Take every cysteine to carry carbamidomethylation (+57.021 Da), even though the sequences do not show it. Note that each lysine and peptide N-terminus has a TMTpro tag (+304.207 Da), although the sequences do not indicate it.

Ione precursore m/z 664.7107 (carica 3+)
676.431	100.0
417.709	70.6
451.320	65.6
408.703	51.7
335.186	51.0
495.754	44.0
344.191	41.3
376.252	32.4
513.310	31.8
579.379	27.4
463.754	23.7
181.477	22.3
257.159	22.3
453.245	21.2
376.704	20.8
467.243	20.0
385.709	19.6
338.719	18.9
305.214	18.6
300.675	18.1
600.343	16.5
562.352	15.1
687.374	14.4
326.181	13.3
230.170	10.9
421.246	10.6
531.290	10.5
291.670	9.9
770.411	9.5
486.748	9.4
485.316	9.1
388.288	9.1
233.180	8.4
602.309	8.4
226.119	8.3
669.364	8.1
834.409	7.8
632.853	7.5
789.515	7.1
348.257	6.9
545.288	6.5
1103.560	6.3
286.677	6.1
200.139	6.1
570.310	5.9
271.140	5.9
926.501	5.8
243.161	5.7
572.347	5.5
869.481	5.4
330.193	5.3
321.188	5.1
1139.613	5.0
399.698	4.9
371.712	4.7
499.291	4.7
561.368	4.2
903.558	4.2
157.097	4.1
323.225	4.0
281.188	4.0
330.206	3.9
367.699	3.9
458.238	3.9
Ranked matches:
  AHSSM[Oxidation]VGVNLPQK [confident, 99%]
Formula: C74[13C]14H148N20[15N]4O25S
Theoretical neutral mass: 1991.1119 Da
Order not shown by the fragments: none
Explained peaks: 157.097: VG internal | 226.119: PQ internal | 257.159: b2^2+ | 271.140: GVN internal | 291.670: b3-H2O^2+ | 300.675: b3^2+ | 305.214: tag ion | 330.206: y3-NH3^2+ | 335.186: b4-H2O^2+ | 338.719: y3^2+ | 344.191: b4^2+ | 348.257: a1 | 376.252: b1 | 408.703: b5-H2O^2+ | 417.709: b5^2+ | 451.320: y1 | 453.245: NLPQ internal | 458.238: b6-H2O^2+ | 467.243: b6^2+ | 485.316: a2 | 486.748: b7-H2O^2+ | 495.754: b7^2+ | 513.310: b2 | 545.288: b8^2+ | 561.368: y2-H2O | 562.352: y2-NH3 | 572.347: a3 | 579.379: y2 | 600.343: b3 | 602.309: b9^2+ | 669.364: b4-H2O | 676.431: y3 | 687.374: b4 | 770.411: b5-CH4SO | 789.515: y4 | 834.409: b5 | 869.481: b6-CH4SO | 903.558: y5 | 926.501: b7-CH4SO | 1139.613: b9-CH4SO

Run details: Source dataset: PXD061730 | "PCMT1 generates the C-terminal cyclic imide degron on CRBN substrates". Species in the dataset: Homo sapiens and Mus musculus. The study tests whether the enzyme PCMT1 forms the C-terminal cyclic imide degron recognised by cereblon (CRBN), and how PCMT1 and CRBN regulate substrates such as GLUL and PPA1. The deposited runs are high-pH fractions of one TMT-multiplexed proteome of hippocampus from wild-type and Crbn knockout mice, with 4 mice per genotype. Conditions of this sample: run type: fraction series; material: hippocampus; tmt channels: wild type and Crbn knockout mice (4 each); fraction: 14. Proteins were proteolysed with trypsin. Acquired on Orbitrap Eclipse with HCD.